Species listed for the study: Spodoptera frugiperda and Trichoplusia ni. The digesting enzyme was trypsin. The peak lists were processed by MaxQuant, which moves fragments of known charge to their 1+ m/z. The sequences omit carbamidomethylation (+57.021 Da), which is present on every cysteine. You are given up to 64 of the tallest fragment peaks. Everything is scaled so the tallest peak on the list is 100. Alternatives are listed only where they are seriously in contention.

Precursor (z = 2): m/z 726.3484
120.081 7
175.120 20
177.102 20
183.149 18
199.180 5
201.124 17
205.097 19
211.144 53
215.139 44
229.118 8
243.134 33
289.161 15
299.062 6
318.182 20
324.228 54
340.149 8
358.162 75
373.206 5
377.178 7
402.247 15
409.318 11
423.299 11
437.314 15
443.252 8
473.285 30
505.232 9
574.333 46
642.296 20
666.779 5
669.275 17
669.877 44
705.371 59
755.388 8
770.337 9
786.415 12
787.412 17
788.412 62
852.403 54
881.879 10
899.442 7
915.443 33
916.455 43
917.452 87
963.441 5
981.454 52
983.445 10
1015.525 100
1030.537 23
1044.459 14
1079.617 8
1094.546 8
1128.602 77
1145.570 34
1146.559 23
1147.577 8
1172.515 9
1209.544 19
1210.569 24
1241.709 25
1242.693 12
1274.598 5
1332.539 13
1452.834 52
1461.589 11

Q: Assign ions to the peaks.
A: y1 +R at 175.12 | y2 +N at 289.16 | y3 +L at 402.25 | y4 +A at 473.29 | y5 +T at 574.33 | y6 +M at 705.37 | y7 +M[Oxidation] at 852.40 | y8 +E at 981.45 | y9 +L at 1094.55 | b2 +LE at 243.13 | b3 +D at 358.16 | y7-CH4SO at 788.41 | y8-CH4SO at 917.45 | y8-H2O at 963.44 | y9-CH4SO at 1030.54 | y10-CH4SO at 1145.57 | b3-H2O at 340.15 | a2 at 215.14

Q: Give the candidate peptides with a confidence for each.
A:
1) LEDLEM[Oxidation]MTALNR (prob. 0.95)

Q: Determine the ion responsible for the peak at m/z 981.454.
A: Peak at m/z 981.454, assigned y8: the last 8 residues (EMMTALNR), charge 1+.

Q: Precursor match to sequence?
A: By calculation the m/z is 726.3471, which means an error of +1.8 ppm.